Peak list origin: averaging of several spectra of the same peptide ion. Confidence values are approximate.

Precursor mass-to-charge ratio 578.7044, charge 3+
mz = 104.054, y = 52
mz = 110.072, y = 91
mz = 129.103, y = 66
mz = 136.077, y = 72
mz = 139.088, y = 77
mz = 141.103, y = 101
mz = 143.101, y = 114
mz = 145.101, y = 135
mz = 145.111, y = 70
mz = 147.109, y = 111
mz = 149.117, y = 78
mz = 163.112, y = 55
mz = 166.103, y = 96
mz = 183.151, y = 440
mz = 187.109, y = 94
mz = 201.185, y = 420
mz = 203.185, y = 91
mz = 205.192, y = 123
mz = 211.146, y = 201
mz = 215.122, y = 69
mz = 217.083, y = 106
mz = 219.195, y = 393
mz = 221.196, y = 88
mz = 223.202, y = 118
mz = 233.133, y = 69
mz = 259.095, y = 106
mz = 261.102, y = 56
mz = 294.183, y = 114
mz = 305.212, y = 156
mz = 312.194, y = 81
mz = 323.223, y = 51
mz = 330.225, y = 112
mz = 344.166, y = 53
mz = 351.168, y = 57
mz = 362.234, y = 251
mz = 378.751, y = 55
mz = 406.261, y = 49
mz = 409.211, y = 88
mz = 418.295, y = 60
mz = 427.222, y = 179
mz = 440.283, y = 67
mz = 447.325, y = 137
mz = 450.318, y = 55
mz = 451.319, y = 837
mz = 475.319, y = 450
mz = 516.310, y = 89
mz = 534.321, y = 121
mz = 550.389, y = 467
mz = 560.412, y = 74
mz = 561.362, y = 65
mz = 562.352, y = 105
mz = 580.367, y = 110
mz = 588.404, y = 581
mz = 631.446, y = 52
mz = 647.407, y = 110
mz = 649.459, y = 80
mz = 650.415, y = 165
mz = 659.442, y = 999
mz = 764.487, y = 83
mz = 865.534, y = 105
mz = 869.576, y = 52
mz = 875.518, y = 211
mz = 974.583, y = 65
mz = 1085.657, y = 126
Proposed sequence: [+304.2054]-GLLAPITDVVK[+304.2054]
Match probability: 99%
Molecular formula: C66[13C]14H140N18[15N]2O21
Theoretical neutral mass: 1733.0912 Da
Bonds covered: 9 of 10
Species: Escherichia coli
Order taken from the database: P5-I6
Explained peaks: 183.151 -> internal PI-CO | 211.146 -> internal PI | 217.083 -> internal TD | 294.183 -> internal PIT-H2O | 305.212 -> intact tag | 312.194 -> internal PIT | 362.234 -> b1 | 427.222 -> internal PITD | 447.325 -> a2 | 451.319 -> y1 | 475.319 -> b2 | 550.389 -> y2 | 560.412 -> a3 | 588.404 -> b3 | 631.446 -> y3-H2O | 649.459 -> y3 | 659.442 -> b4 | 764.487 -> y4 | 865.534 -> y5 | 869.576 -> b6 | 1085.657 -> b8

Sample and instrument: The sample under study is from Escherichia coli. The method of fragmentation was HCD.